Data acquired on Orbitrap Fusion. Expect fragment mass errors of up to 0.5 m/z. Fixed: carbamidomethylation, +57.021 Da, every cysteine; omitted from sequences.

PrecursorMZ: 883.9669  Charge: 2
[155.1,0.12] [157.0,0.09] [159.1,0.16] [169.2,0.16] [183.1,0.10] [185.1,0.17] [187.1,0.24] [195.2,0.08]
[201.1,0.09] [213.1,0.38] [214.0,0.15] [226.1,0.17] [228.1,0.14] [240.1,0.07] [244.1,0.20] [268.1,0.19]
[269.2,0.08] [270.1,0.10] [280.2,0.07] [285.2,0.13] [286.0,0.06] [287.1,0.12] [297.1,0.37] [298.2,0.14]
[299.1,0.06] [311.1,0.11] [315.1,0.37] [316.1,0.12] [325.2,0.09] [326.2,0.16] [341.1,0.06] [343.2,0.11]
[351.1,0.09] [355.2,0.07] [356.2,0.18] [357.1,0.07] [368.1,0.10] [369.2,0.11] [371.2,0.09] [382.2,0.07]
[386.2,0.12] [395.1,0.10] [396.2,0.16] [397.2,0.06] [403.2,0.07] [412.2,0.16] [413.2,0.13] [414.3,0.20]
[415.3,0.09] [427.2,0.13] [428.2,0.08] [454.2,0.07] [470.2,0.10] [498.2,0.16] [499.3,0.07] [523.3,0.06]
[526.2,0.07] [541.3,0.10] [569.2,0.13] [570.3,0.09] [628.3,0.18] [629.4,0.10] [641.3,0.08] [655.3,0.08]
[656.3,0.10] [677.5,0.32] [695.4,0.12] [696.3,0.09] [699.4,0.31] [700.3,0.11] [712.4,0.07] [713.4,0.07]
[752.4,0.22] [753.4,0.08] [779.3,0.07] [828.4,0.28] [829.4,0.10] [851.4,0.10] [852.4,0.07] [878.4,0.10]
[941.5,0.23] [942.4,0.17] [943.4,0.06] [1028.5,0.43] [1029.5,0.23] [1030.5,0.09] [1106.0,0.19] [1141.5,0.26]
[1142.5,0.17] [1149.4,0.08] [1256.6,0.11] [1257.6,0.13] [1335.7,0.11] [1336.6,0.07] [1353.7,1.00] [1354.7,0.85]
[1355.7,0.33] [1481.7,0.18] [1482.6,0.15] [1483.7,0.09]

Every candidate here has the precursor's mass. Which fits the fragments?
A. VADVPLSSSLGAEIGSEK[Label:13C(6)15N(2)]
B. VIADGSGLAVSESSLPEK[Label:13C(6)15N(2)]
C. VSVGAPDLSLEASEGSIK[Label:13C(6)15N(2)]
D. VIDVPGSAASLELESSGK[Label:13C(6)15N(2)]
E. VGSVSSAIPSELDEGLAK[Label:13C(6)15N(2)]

It's C: VSVGAPDLSLEASEGSIK[Label:13C(6)15N(2)].

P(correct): 99%
Explained peaks:
| m/z | ion |
|---|---|
| 155.1 | y1 |
| 159.1 | a2 |
| 169.2 | b2-H2O |
| 187.1 | b2 |
| 268.1 | b3-H2O or y2 |
| 315.1 | a4 |
| 325.2 | b4-H2O |
| 343.2 | b4 |
| 355.2 | y3 |
| 386.2 | a5 |
| 396.2 | b5-H2O |
| 412.2 | y4 |
| 414.3 | b5 |
| 523.3 | y5-H2O |
| 541.3 | y5 |
| 628.3 | y6 |
| 677.5 | y13++ |
| 699.4 | y7 |
| 700.3 | y7 M+1 |
| 828.4 | y8 |
| 829.4 | y8 M+1 |
| 941.5 | y9 |
| 942.4 | y9 M+1 |
| 1028.5 | y10 |
| 1029.5 | y10 M+1 |
| 1141.5 | y11 |
| 1142.5 | y11 M+1 |
| 1256.6 | y12 |
| 1335.7 | y13-H2O |
| 1353.7 | y13 |
| 1354.7 | y13 M+1 |
| 1481.7 | y15 or b16-H2O |